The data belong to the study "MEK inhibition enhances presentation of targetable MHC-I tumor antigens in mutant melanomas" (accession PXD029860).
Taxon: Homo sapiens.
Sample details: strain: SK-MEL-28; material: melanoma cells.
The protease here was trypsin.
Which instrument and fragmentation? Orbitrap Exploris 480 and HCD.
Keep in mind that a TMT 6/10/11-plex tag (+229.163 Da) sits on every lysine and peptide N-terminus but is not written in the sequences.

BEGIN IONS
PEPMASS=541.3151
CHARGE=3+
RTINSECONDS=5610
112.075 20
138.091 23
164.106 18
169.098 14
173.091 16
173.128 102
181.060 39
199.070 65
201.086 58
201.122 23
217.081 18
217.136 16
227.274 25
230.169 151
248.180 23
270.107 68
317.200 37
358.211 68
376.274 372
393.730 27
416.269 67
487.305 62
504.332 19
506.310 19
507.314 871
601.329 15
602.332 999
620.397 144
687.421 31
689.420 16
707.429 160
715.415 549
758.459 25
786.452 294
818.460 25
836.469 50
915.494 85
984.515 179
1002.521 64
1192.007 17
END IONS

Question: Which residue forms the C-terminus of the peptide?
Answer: Lysine, written K.

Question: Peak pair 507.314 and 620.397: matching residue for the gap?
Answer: The spacing comes out at 113.083. That corresponds to leucine or isoleucine (L/I), residue mass 113.084.

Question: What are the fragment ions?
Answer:
m/z 376.27: y1
m/z 507.31: y2
m/z 620.40: y3
m/z 707.43: y4
m/z 836.47: y5
m/z 317.20: b1
m/z 416.27: b2
m/z 487.31: b3
m/z 602.33: b4
m/z 715.42: b5
m/z 786.45: b6
m/z 915.49: b7
m/z 1002.52: b8
m/z 689.42: y4-H2O
m/z 818.46: y5-H2O
m/z 984.52: b8-H2O
m/z 687.42: a5
m/z 758.46: a6
m/z 173.09: internal AE-CO
m/z 173.13: internal SI-CO
m/z 199.07: internal ES-H2O
m/z 201.09: internal AE
m/z 201.12: internal SI
m/z 217.08: internal ES
m/z 230.17: cleaved tag

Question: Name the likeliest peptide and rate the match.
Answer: SVADLAESIMK [near certain]

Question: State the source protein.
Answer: L-lactate dehydrogenase A chain (LDHA, P00338), residues 255 to 265.